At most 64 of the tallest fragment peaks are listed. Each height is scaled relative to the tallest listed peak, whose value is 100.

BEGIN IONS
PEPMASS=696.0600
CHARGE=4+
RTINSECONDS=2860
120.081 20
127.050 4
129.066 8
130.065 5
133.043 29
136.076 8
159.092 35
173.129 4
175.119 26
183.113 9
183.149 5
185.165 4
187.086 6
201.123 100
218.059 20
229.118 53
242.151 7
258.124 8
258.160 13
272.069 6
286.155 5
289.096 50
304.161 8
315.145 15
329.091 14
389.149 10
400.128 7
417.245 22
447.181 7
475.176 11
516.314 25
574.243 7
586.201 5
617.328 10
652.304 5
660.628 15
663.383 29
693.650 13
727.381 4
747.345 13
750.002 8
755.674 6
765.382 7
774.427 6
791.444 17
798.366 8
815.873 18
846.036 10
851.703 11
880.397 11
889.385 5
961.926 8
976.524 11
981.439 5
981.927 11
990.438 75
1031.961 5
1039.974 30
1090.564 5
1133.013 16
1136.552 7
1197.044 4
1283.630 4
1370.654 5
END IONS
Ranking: unknown
Precursor neutral mass: 2780.211 Da

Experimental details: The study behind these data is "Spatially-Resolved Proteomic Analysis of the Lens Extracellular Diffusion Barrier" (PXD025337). Biological source: Bos taurus. Experimental condition: material: lens cortex (laser capture microdissected). The proteins underwent trypsin digestion. Mass spectrometer: Q Exactive Plus. Fragmentation method: HCD.